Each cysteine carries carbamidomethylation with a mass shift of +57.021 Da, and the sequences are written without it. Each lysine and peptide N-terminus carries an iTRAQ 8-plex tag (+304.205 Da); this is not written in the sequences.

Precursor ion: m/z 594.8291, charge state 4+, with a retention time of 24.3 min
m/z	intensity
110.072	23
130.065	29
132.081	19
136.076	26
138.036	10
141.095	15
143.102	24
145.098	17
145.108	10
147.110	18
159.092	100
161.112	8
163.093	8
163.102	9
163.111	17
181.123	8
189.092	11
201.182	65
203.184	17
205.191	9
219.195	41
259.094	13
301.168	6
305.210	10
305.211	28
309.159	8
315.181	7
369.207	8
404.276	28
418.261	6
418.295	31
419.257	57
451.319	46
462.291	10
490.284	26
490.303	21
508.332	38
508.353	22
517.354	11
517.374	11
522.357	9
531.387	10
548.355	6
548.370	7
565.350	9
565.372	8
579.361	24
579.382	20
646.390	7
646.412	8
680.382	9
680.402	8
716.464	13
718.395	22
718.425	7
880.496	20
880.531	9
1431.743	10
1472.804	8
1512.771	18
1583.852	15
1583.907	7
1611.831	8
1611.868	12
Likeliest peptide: NALDWGSRPPNVWAGK, very high
Mods: only the fixed ones; Molecular formula: C94[13C]14H166N30[15N]2O28; Monoisotopic mass: 2375.2960 Da; Precursor mass error: -3.6 ppm; Measured neutral mass: 2375.287 Da; Residues the ladder does not order: L3-D4, G6-N11
Fragment ions: 159.092 is imm W | 305.210 is intact tag | 419.257 is b1 | 451.319 is y1 | 462.291 is a2 | 490.284 is b2 | 508.332 is y2 | 579.382 is y3 | 718.395 is b4 | 1472.804 is y11 | 1512.771 is b11 | 1583.852 is a12 | 1611.868 is b12

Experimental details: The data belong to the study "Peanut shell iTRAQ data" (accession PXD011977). Species: Arachis hypogaea. Sample details: run type: fraction series; material: shell; extract: high-pH reversed-phase peptide fraction; itraq channels: mixed treatment conditions. Proteins were cut into peptides with trypsin. Instrument used: TripleTOF 5600.